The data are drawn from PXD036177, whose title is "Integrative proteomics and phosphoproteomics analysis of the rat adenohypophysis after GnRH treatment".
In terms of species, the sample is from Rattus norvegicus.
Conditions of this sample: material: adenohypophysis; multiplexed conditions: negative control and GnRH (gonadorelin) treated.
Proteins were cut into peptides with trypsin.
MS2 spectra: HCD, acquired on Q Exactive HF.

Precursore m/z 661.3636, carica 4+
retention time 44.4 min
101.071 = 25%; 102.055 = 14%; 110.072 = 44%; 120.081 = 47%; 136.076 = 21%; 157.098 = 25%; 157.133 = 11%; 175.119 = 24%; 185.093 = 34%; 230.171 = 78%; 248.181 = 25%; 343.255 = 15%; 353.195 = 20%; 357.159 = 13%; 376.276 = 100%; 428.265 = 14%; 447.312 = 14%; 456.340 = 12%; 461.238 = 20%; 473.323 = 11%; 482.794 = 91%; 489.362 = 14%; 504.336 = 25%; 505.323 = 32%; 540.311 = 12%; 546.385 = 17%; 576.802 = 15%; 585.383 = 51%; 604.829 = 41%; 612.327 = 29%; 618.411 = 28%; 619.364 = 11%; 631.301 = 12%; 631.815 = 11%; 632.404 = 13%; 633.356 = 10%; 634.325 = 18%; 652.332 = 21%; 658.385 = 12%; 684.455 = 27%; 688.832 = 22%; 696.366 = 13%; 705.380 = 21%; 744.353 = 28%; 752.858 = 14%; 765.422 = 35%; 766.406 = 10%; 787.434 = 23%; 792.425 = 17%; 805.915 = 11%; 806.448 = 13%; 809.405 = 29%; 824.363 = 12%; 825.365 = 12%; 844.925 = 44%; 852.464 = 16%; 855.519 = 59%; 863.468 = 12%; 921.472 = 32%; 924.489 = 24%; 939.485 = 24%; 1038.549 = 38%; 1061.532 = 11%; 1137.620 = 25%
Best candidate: (tmt)-LLEVNGVALQDAEHHEAVEALR (0.90)
Modifications: a TMT 6/10/11-plex tag on the N-terminus
Elemental formula: C112[13C]4H189N32[15N]O37
Monoisotopic mass: 2641.4027 Da
Share of listed intensity explained: 34%
Bond coverage: 13 of 21
Assignments:
  101.071 imm Q
  102.055 imm E
  110.072 imm H
  175.119 y1
  230.171 tag ion
  343.255 b1
  456.340 b2
  585.383 b3
  658.385 y6
  684.455 b4
  688.832 y12++
  744.353 y13-NH3++
  752.858 y13++
  787.434 y7
  809.405 y14++
  844.925 y15++
  855.519 b6
  924.489 y8